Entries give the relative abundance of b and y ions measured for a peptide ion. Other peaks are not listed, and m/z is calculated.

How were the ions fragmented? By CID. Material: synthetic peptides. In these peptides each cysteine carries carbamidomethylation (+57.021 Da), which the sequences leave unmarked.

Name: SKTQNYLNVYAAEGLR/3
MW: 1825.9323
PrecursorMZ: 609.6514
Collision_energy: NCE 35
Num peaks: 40
173.116 1 y(3)++
175.119 4 y(1)
216.134 6 b(2)
223.124 3 b(4)++
273.156 1 y(5)++
280.145 1 b(5)++
288.203 6 y(2)
308.674 4 y(6)++
317.182 3 b(3)
345.224 48 y(3)
390.206 26 y(7)++
418.219 8 b(7)++
439.740 8 y(8)++
445.241 13 b(4)
474.267 44 y(4)
475.241 49 b(8)++
496.762 39 y(9)++
524.775 99 b(9)++
545.304 100 y(5)
553.304 26 y(10)++
559.283 14 b(5)
606.306 1 b(10)++
616.341 72 y(6)
641.825 65 b(11)++
677.344 41 b(12)++
722.347 18 b(6)
741.865 89 b(13)++
755.886 22 y(13)++
770.376 17 b(14)++
779.405 88 y(7)
806.410 15 y(14)++
826.918 56 b(15)++
835.431 12 b(7)
878.473 12 y(8)
949.474 16 b(8)
992.516 12 y(9)
1048.542 18 b(9)
1105.600 4 y(10)
1211.605 2 b(10)
1282.643 1 b(11)

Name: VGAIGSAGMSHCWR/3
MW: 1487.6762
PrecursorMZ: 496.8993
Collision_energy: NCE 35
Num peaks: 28
157.097 9 b(2)
175.119 1 y(1)
228.134 16 b(3)
261.118 4 y(3)++
341.218 15 b(4)
361.198 1 y(2)
398.240 3 b(5)
467.195 9 y(7)++
484.735 8 b(11)++
485.272 11 b(6)
502.713 2 y(8)++
521.229 1 y(3)
546.229 16 y(9)++
556.309 3 b(7)
564.750 1 b(12)++
574.740 99 y(10)++
613.330 2 b(8)
631.282 74 y(11)++
657.790 2 b(13)++
658.288 3 y(4)
666.800 62 y(12)++
695.311 100 y(13)++
744.371 1 b(9)
745.320 7 y(5)
831.403 1 b(10)
876.360 1 y(6)
933.382 1 y(7)
1148.472 1 y(10)

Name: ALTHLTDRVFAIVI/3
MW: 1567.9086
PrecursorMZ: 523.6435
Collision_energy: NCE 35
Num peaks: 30
185.128 1 b(2)
212.121 1 b(4)++
231.170 5 y(2)
268.663 1 b(5)++
286.176 1 b(3)
344.254 1 y(3)
409.268 1 y(7)++
415.292 1 y(4)
423.235 1 b(4)
466.782 3 y(8)++
504.285 3 b(9)++
517.306 1 y(9)++
536.319 1 b(5)
562.360 1 y(5)
577.819 1 b(10)++
613.338 7 b(11)++
637.367 1 b(6)
642.377 1 y(11)++
661.428 1 y(6)
669.880 52 b(12)++
692.901 1 y(12)++
719.414 100 b(13)++
749.443 1 y(13)++
752.394 1 b(7)
817.529 1 y(7)
908.495 1 b(8)
932.556 1 y(8)
1007.563 1 b(9)
1154.632 1 b(10)
1338.753 1 b(12)